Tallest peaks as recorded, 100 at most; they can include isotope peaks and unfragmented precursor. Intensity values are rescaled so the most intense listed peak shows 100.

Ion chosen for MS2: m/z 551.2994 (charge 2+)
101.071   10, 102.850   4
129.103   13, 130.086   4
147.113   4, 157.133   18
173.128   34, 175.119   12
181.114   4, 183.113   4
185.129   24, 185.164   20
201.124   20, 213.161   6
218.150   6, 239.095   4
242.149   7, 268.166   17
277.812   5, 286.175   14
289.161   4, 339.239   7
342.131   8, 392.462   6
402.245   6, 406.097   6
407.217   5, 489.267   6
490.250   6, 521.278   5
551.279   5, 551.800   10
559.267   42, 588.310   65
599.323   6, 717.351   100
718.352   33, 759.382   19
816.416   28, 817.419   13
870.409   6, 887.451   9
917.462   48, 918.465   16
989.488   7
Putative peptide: LATVEGEINR
Confidence: almost certain
Alternatives: none
Elemental formula: C46H80N14O17
Monoisotopic mass: 1100.5826 Da
Mass error: +1.5 ppm
Bond coverage: 7 of 9
Neutral mass: 1100.584 Da
Residues the ladder does not order: L1-A2, G6-E7
Ions assigned:
175.12: y1 +R
289.16: y2 +N
402.25: y3 +I
588.31: y5 +GE
717.35: y6 +E
816.42: y7 +V
917.46: y8 +T
185.13: b2 +LA
286.18: b3 +T
268.17: b3-H2O
157.13: a2
173.13: TV-CO internal
183.11: TV-H2O internal
201.12: TV internal
718.35: y6 M+1
817.42: y7 M+1
918.47: y8 M+1

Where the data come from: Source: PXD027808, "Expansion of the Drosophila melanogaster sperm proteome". Species: Drosophila melanogaster. Proteins were proteolysed with trypsin. Acquisition was done on Q Exactive.